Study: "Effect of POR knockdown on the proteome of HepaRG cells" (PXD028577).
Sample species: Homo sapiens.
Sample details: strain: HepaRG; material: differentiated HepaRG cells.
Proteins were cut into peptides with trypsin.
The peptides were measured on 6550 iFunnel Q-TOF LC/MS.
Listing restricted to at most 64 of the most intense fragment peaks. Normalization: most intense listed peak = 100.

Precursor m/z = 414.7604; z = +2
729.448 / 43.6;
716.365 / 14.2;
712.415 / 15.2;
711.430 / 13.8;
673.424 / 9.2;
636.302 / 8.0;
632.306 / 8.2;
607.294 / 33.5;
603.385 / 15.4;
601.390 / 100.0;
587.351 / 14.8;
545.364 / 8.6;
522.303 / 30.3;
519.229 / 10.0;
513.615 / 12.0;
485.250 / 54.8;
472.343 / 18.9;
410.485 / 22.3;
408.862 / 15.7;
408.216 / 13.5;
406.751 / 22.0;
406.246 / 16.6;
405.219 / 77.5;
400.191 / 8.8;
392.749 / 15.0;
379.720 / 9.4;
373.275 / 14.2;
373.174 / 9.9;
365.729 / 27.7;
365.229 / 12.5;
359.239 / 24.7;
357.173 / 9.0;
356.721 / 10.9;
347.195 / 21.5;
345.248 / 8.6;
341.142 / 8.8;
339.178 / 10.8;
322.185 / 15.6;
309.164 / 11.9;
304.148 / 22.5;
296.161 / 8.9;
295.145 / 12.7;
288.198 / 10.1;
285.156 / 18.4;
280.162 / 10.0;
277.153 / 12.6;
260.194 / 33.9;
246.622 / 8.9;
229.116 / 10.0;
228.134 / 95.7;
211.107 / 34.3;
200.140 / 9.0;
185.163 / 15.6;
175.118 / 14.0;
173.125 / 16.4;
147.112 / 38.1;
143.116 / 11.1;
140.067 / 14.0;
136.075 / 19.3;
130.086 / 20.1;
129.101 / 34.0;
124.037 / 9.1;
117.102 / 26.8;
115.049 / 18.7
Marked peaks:
- 147.112: y1 +K
- 260.194: y2 +L
- 373.275: y3 +L
- 472.343: y4 +V
- 601.390: y5 +E
- 729.448: y6 +Q
- 365.229: y6^2+
- 228.134: b2 +VQ
- 357.173: b3 +E
- 129.101: y1-H2O
- 130.086: y1-NH3
- 711.430: y6-H2O
- 712.415: y6-NH3
- 356.721: y6-NH3^2+
- 211.107: b2-NH3
- 200.140: a2
- 406.246: prec-NH3^2+
Interpretation: VQEVLLK - 90%
PTMs: none
Elemental formula: C38H69N9O11
Calculated monoisotopic mass: 827.5117 Da
Intensity explained: 39%
Residues the ladder does not order: none